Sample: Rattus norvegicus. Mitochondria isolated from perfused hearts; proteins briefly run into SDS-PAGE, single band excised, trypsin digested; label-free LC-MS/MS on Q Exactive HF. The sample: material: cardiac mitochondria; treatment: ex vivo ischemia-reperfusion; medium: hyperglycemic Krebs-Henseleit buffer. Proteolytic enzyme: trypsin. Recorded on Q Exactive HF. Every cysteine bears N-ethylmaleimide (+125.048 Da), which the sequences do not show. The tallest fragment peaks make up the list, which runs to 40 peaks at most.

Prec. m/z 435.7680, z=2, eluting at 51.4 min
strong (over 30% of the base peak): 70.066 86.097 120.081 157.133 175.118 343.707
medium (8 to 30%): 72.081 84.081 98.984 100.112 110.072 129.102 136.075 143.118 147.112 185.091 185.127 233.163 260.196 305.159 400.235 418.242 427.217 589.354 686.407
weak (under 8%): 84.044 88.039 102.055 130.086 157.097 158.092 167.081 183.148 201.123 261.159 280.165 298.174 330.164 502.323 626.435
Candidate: ALPSLELK (prob. 99%)
Theoretical neutral mass: 869.5222 Da
Error: -0.9 ppm
Bonds covered: 5 of 7
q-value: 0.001
Source protein: ATP synthase subunit s, mitochondrial (Dmac2l, Q5XIM4)
Measured neutral mass: 869.521 Da
Marked peaks:
70.066 → Imm-P
84.044 → Imm-E-H2O
84.081 → Imm-K-NH3
86.097 → Imm-L/I
102.055 → Imm-E
129.102 → y1-H2O
130.086 → y1-NH3
147.112 → y1
157.097 → internal PS-CO
157.133 → a2
167.081 → internal PS-H2O
185.091 → internal PS
185.127 → b2
201.123 → internal SL
260.196 → y2
280.165 → internal LPS-H2O
298.174 → internal LPS
330.164 → internal SLE
343.707 → y6 2+
427.217 → internal PSLE
502.323 → y4
589.354 → y5
686.407 → y6